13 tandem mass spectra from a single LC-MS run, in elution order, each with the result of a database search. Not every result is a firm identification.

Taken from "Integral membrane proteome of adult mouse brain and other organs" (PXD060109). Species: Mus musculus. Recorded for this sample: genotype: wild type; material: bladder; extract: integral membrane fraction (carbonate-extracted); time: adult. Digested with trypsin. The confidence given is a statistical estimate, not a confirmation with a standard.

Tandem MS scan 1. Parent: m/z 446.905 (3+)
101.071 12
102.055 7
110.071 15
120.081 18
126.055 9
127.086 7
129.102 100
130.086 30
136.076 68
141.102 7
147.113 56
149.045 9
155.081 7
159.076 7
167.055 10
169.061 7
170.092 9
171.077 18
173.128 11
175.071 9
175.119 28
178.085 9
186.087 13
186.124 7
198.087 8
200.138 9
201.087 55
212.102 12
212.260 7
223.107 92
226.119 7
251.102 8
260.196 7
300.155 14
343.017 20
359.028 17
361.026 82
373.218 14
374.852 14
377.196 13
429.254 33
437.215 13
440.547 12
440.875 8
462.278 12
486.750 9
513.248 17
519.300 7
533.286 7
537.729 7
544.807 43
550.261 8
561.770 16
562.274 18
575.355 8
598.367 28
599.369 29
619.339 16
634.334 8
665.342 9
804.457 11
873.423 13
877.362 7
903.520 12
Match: SYGQVK[+57.0215]SSGQLK
ID confidence: high, 90%
Chemical formula: C57H95N17O20
Bonds covered: 6 of 11
Ion assignments: [(101.071, "Imm-Q"), (129.102, "y1-18"), (130.086, "y1-17"), (136.076, "Imm-Y"), (147.113, "y1"), (223.107, "a2"), (251.102, "b2"), (260.196, "y2"), (544.807, "y10^2+"), (619.339, "y6"), (804.457, "y7"), (903.520, "y8")]

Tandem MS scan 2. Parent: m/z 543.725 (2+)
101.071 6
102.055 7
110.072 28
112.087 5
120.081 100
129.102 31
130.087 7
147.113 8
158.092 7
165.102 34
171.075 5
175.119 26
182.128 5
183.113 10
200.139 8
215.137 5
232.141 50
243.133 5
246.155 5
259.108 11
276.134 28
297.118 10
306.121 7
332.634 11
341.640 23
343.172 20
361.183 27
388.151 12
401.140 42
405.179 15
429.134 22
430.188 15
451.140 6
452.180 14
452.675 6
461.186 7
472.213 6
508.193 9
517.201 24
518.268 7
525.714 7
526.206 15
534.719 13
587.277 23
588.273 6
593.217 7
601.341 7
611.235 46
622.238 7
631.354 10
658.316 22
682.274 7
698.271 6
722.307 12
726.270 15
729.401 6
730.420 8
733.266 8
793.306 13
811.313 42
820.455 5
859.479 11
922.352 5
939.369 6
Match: no confident match

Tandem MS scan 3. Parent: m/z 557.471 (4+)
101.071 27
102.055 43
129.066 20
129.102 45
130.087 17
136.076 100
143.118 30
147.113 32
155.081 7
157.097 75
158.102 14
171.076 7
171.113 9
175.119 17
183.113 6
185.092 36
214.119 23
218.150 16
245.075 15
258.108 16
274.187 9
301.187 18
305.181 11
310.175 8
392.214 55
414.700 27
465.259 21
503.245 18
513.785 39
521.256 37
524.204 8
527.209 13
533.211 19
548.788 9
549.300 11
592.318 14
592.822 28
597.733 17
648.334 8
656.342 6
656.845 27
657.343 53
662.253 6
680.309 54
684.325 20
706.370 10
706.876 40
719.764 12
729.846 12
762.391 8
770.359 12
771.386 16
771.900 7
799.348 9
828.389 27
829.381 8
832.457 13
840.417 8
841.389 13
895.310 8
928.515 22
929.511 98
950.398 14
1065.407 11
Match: GLGEH[+57.0215]EMDEDEEDYESSAK
ID confidence: very low, 15%
Next best: GLGEHE[+57.0215]MDEDEEDYESSAK (very low, 5%); GLGE[+57.0215]HEMDEDEEDYESSAK (very low, 5%); [+57.0215]-GLGEHEMDEDEEDYESSAK (very low, 5%)
Too few site-determining ions to place the modification firmly.
Ion assignments for the leading candidate: [(102.055, "Imm-E"), (129.102, "y1-18"), (130.087, "y1-17"), (136.076, "Imm-Y"), (143.118, "a2"), (147.113, "y1"), (171.113, "b2"), (218.150, "y2"), (305.181, "y3"), (392.214, "y4"), (503.245, "y5-18"), (521.256, "y5"), (680.309, "b6"), (684.325, "y6"), (799.348, "y7")]

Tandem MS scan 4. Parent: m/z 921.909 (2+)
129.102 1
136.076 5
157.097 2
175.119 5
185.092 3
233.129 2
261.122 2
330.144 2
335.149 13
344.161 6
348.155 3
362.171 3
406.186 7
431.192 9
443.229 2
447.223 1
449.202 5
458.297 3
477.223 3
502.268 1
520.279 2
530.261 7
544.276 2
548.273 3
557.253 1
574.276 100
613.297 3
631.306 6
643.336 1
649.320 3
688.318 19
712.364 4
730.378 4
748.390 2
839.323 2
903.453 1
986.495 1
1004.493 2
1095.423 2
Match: SPYTVTVGQAC[+47.9847]NPAAC[+57.0215]R
ID confidence: high, 90%
Chemical formula: C74H119N23O28S2
Bonds covered: 12 of 16
Ion assignments: [(136.076, "Imm-Y"), (157.097, "a2"), (175.119, "y1"), (185.092, "b2"), (233.129, "int(PY-28)"), (261.122, "int(PY)"), (330.144, "b3-18"), (335.149, "y2"), (344.161, "int(PYT-18)"), (348.155, "b3"), (362.171, "int(PYT)"), (406.186, "y3"), (431.192, "b4-18"), (449.202, "b4"), (477.223, "y4"), (520.279, "a5"), (530.261, "b5-18"), (548.273, "b5"), (557.253, "y5-17"), (574.276, "y5"), (631.306, "b6-18"), (649.320, "b6"), (688.318, "y6"), (730.378, "b7-18"), (748.390, "b7"), (986.495, "b10-18"), (1095.423, "y10")]

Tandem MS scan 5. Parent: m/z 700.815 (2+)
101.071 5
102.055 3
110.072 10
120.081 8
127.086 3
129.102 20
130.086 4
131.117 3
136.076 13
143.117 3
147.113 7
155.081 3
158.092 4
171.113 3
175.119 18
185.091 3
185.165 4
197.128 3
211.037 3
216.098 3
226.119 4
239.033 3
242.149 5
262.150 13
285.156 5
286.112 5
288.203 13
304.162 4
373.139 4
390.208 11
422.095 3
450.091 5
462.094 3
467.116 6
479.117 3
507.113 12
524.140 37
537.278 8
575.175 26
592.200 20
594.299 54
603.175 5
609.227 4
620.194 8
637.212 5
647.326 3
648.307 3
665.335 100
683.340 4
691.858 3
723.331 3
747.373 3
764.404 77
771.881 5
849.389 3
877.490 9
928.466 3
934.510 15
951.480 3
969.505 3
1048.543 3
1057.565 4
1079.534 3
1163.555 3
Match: C[+47.9847]SNNGLVAGFQSR
ID confidence: high, 85%
Chemical formula: C55H89N19O22S
Bonds covered: 11 of 12
Ion assignments: [(101.071, "Imm-Q"), (120.081, "Imm-F"), (143.117, "int(GL-28)"), (158.092, "y1-17"), (171.113, "int(GL)"), (175.119, "y1"), (211.037, "a2"), (216.098, "int(QS)"), (239.033, "b2"), (262.150, "y2"), (285.156, "int(NGL)"), (286.112, "int(NNG)"), (390.208, "y3"), (450.091, "b4-17"), (467.116, "b4"), (507.113, "b5-17"), (524.140, "b5"), (537.278, "y4"), (594.299, "y5"), (620.194, "b6-17"), (647.326, "y6-18"), (648.307, "y6-17"), (665.335, "y6"), (747.373, "y7-17"), (764.404, "y7"), (877.490, "y8"), (934.510, "y9"), (1048.543, "y10")]

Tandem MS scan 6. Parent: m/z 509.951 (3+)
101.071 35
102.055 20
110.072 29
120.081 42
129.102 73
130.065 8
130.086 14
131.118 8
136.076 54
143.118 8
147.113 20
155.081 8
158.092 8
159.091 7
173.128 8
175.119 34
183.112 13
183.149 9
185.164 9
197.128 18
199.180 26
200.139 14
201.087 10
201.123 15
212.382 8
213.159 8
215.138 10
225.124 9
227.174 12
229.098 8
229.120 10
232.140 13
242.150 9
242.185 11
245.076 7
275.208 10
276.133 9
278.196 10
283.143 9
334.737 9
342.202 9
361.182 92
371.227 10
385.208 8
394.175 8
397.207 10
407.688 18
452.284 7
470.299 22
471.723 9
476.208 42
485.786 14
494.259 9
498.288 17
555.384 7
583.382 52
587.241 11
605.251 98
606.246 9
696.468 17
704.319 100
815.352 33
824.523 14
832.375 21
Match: LKEVLLQVEDE[+57.0215]R
ID confidence: moderate, 75%
Ion assignments: [(101.071, "Imm-Q"), (102.055, "Imm-E"), (158.092, "y1-17"), (175.119, "y1"), (185.164, "int(VL-28)"), (199.180, "int(LL-28)"), (201.123, "int(EV-28)"), (213.159, "int(VL)"), (227.174, "int(LL)"), (229.120, "int(EV)"), (242.150, "int(LQ)"), (242.185, "b2"), (245.076, "int(ED)"), (342.202, "int(EVL)"), (361.182, "y2"), (371.227, "b3"), (407.688, "y6-18^2+"), (452.284, "b4-18"), (470.299, "b4"), (476.208, "y3"), (555.384, "a5"), (583.382, "b5"), (587.241, "y4-18"), (605.251, "y4"), (696.468, "b6"), (704.319, "y5"), (815.352, "y6-17"), (824.523, "b7"), (832.375, "y6")]

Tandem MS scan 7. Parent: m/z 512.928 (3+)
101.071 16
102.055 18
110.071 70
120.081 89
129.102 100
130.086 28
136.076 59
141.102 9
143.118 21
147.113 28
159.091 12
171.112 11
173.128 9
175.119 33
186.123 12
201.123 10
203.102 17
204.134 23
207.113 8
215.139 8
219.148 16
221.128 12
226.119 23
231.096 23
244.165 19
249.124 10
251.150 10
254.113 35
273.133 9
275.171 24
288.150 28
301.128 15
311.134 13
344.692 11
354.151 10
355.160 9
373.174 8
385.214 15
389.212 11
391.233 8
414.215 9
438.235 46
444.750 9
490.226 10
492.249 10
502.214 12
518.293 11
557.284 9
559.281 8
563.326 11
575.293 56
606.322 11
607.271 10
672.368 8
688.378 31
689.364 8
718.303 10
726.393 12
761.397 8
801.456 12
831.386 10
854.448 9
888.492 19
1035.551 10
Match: [+27.9949]-DKTEFSIIHYAGK
ID confidence: moderate, 75%
Next best: DKT[+27.9949]EFSIIHYAGK (very low, 10%)
Too few site-determining ions to place the modification firmly.
Ion assignments for the leading candidate: [(102.055, "Imm-E"), (110.071, "Imm-H"), (120.081, "Imm-F"), (129.102, "y1-18"), (130.086, "y1-17"), (136.076, "Imm-Y"), (147.113, "y1"), (173.128, "int(SI-28)"), (186.123, "y2-18"), (201.123, "int(SI)"), (203.102, "int(TE-28)"), (204.134, "y2"), (231.096, "int(TE)"), (251.150, "int(IH)"), (254.113, "b2-18"), (273.133, "int(HY-28)"), (275.171, "y3"), (288.150, "y5^2+"), (301.128, "int(HY)"), (344.692, "y6^2+"), (355.160, "b3-18"), (373.174, "b3"), (414.215, "int(IHY)"), (438.235, "y4"), (444.750, "y8^2+"), (502.214, "b4"), (575.293, "y5"), (688.378, "y6"), (718.303, "b6-18"), (801.456, "y7"), (831.386, "b7-18"), (888.492, "y8")]

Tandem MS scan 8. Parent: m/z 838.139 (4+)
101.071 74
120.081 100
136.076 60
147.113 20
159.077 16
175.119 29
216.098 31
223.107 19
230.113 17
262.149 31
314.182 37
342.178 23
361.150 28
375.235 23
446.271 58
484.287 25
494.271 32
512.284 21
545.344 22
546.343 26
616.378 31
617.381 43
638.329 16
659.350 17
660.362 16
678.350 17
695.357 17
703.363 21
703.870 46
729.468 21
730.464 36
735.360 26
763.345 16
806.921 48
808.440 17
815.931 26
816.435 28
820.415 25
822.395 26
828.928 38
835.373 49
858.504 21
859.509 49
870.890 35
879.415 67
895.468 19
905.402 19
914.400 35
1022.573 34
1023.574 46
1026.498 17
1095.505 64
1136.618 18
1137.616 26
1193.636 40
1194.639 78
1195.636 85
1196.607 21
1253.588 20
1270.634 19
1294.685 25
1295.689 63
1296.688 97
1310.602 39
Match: no peptide assigned

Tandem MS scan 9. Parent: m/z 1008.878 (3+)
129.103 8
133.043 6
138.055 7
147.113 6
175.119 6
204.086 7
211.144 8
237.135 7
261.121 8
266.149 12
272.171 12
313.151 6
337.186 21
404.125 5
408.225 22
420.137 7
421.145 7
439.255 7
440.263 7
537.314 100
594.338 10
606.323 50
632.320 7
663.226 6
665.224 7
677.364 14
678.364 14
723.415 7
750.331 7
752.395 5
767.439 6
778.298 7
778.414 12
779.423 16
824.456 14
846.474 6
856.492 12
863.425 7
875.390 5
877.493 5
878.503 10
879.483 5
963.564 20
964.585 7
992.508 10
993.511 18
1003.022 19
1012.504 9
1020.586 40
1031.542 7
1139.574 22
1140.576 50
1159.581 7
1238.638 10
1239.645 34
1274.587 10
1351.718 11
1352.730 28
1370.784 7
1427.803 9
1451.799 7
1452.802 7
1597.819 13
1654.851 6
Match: [+57.0215]-KPAAGLSAAPVPPAAAPLLDFSSDSVPPAPR
ID confidence: very low, 15%
Next best: K[+57.0215]PAAGLSAAPVPPAAAPLLDFSSDSVPPAPR (very low, 10%)
Too few site-determining ions to place the modification firmly.
Ion assignments for the leading candidate: [(175.119, "y1"), (266.149, "b2-17"), (272.171, "y2"), (337.186, "b3-17"), (408.225, "b4-17"), (439.255, "int(PLLD)"), (440.263, "y4"), (537.314, "y5"), (723.415, "y7"), (824.456, "b9"), (1003.022, "y20^2+"), (1012.504, "y10"), (1020.586, "b11"), (1159.581, "y11"), (1427.803, "b16"), (1597.819, "y15")]

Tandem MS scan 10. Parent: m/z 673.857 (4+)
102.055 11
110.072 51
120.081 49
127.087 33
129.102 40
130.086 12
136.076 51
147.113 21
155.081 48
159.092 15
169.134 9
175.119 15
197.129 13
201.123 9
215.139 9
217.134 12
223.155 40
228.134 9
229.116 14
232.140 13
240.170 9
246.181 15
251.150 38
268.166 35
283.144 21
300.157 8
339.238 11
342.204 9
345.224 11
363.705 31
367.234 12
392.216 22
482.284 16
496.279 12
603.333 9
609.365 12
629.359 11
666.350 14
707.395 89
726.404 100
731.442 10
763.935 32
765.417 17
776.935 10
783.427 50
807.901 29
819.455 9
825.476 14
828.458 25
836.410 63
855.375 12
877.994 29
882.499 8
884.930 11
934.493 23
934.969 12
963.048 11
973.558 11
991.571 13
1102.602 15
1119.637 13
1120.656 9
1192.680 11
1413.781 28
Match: HISC[+57.0215]PLLILH[+57.0215]AEDDPVVPFHLGR
ID confidence: very low, 15%
Next best: HISC[+57.0215]PLLILHAED[+57.0215]DPVVPFHLGR (very low, 5%); HISC[+57.0215]PLLILHAEDD[+57.0215]PVVPFHLGR (very low, 5%); HISC[+57.0215]PLLILHAE[+57.0215]DDPVVPFHLGR (very low, 5%)
Too few site-determining ions to place the modification firmly.
Ion assignments for the leading candidate: [(102.055, "Imm-E"), (110.072, "Imm-H"), (120.081, "Imm-F"), (175.119, "y1"), (223.155, "a2"), (232.140, "y2"), (251.150, "b2"), (345.224, "y3"), (363.705, "y6^2+"), (482.284, "y4"), (726.404, "y6"), (825.476, "y7"), (836.410, "b14^2+"), (884.930, "b15^2+")]

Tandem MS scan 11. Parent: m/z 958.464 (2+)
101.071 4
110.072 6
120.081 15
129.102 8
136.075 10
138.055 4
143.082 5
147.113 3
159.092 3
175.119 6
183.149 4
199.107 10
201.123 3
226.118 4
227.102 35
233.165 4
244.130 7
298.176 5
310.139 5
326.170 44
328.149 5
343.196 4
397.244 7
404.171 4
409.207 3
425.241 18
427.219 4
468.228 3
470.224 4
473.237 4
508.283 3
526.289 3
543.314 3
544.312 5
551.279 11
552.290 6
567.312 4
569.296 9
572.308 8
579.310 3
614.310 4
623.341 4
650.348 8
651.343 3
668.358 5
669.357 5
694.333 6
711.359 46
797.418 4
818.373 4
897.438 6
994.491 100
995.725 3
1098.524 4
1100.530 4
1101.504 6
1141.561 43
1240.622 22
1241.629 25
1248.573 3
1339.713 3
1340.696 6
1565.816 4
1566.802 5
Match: AATPEVVFPWP[+15.9949]PLC[+57.0215]C[+57.0215]R
ID confidence: very low, 20%
Next best: AATPEVVFPWPP[+15.9949]LC[+57.0215]C[+57.0215]R (very low, 20%)
Too few site-determining ions to place the modification firmly.
Ion assignments for the leading candidate: [(120.081, "Imm-F"), (143.082, "b2"), (159.092, "Imm-W"), (175.119, "y1"), (226.118, "b3-18"), (244.130, "b3"), (470.224, "b5"), (551.279, "b6-18"), (569.296, "b6"), (650.348, "b7-18"), (668.358, "b7"), (797.418, "b8-18"), (818.373, "y6"), (1101.504, "y8"), (1248.573, "y9")]

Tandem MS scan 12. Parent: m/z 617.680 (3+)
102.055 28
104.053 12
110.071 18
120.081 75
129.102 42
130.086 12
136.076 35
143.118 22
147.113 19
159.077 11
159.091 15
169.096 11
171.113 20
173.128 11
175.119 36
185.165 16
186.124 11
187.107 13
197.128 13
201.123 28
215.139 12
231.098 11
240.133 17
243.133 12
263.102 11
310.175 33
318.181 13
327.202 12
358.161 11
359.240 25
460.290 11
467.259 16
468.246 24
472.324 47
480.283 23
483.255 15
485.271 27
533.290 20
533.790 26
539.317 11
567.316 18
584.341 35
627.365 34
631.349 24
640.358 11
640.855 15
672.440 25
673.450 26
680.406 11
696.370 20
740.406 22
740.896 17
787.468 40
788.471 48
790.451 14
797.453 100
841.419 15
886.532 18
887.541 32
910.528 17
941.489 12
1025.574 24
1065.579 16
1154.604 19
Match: VSALNVLQ[+0.9840]DLGLFGLYK
ID confidence: very high, 99%
Chemical formula: C87H139N19O25
Bonds covered: 11 of 16
Ion assignments: [(120.081, "Imm-F"), (129.102, "y1-18"), (130.086, "y1-17"), (136.076, "Imm-Y"), (147.113, "y1"), (169.096, "b2-18"), (187.107, "b2"), (240.133, "b3-18"), (310.175, "y2"), (318.181, "int(GLF)"), (327.202, "int(LNV)"), (358.161, "int(LQ[+0.9840]D)"), (467.259, "b5-18"), (468.246, "b5-17"), (480.283, "y4"), (485.271, "b5"), (567.316, "b6-17"), (584.341, "b6"), (680.406, "b7-17"), (740.896, "y13^2+"), (797.453, "y7"), (910.528, "y8"), (941.489, "b9"), (1025.574, "y9"), (1154.604, "y10")]

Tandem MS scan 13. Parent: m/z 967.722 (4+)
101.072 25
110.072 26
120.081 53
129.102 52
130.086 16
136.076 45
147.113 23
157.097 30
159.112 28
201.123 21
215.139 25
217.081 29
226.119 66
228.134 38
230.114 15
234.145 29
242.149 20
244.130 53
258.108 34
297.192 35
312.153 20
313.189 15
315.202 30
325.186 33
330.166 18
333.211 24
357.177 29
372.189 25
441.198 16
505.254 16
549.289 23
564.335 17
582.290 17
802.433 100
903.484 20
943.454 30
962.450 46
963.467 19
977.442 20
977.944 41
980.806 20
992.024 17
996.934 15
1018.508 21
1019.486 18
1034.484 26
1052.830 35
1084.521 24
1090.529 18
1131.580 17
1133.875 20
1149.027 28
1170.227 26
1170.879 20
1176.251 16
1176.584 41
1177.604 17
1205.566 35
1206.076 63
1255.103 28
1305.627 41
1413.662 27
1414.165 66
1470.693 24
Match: VGSVQELSELSETVLETLH[+57.0215]DAMHETLC[+57.0215]PGVTDVSK
ID confidence: very low, 15%
Next best: VGSVQELSELSETVLETLHDAMH[+57.0215]ETLC[+57.0215]PGVTDVSK (very low, 15%); VGSVQELSELSETVLETLHD[+57.0215]AMHETLC[+57.0215]PGVTDVSK (very low, 5%)
Too few site-determining ions to place the modification firmly.
Ion assignments for the leading candidate: [(101.072, "Imm-Q"), (110.072, "Imm-H"), (129.102, "a2"), (130.086, "y1-17"), (147.113, "y1"), (157.097, "b2"), (201.123, "int(LS)"), (215.139, "int(TL)"), (217.081, "int(SE)"), (226.119, "b3-18"), (228.134, "int(VQ)"), (230.114, "int(QE-28)"), (234.145, "y2"), (244.130, "b3"), (258.108, "int(QE)"), (312.153, "int(ELS-18)"), (315.202, "y3-18"), (325.186, "b4-18"), (330.166, "int(ELS)"), (333.211, "y3"), (357.177, "int(VQE)"), (372.189, "int(GSVQ)"), (549.289, "y5"), (582.290, "b6-18"), (802.433, "y8"), (962.450, "y9"), (963.467, "parent-17^4+"), (977.442, "y17^2+"), (977.944, "y17^2+ iso1"), (1084.521, "y19^2+"), (1149.027, "y20^2+"), (1176.584, "y11"), (1205.566, "y21^2+"), (1206.076, "y21^2+ iso1"), (1255.103, "y22^2+"), (1305.627, "y12"), (1413.662, "y25^2+"), (1414.165, "y25^2+ iso1")]